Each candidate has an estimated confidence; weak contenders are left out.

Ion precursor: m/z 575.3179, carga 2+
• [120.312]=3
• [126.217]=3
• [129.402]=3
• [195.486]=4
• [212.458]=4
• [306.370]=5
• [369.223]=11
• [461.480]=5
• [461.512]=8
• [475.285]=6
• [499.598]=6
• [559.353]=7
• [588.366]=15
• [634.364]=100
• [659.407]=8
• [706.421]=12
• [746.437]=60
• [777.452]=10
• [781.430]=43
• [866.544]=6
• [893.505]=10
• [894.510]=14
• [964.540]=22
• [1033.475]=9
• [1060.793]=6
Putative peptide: ANAFSALGALSK
Match confidence: secure, 99%
Modifications: none
Error: +2.0 ppm
Bond coverage: 6 of 11
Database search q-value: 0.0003
Stretches of unproven order: A1-N2, G8-K12
Fragment annotation:
- 475.285: y5
- 588.366: y6
- 659.407: y7
- 746.437: y8
- 893.505: y9
- 964.540: y10

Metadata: The biological material was derived from Arabidopsis thaliana. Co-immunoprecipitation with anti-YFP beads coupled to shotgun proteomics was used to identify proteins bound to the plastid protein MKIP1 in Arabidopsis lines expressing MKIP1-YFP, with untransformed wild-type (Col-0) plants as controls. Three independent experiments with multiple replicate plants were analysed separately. Experimental condition: strain: Col-0; extract: anti-YFP co-immunoprecipitate. enzyme=trypsin. The measurements were made on Q Exactive. Peaks come from MaxQuant's processed lists, in which most multiply charged fragments are given as 1+.